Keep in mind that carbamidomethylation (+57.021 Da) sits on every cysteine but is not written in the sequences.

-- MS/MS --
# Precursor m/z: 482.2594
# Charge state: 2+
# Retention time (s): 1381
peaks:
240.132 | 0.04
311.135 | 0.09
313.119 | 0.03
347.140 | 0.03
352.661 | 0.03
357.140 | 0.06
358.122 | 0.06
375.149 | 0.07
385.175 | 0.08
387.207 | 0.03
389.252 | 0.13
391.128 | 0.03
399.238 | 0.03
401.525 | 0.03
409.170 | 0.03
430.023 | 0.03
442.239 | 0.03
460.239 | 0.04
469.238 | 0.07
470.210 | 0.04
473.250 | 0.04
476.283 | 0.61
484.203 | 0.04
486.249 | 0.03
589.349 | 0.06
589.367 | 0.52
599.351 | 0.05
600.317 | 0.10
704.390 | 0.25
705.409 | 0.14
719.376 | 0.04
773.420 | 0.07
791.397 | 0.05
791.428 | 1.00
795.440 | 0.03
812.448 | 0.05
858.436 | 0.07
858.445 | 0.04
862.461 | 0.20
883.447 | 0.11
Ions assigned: 389.25 [y3 +LTR] | 476.28 [y4 +S] | 589.37 [y5 +I] | 704.39 [y6 +D] | 791.43 [y7 +S] | 862.46 [y8 +A] | 375.15 [b4] | 773.42 [y7-H2O] | 387.21 [y7-H2O^2+] | 357.14 [b4-H2O] | 473.25 [parent-H2O^2+]
Interpretation: TASDISLTR
P(correct): 99%
Modified residues: none; Formula: C39H70N12O16; Theoretical neutral mass: 962.5033 Da; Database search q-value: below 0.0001; Protein: Ceramide hydroxylase (cerH, A0A0H3C677); Position in protein: 4-12; Organism: Caulobacter vibrioides; Measured neutral mass: 962.504 Da; Order taken from the database: L7-R9

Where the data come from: This sample is of Caulobacter vibrioides NA1000 origin. Recorded for this sample: strain: NA1000; material: whole cells. The proteins had been digested by trypsin. The peptides were measured on timsTOF Pro.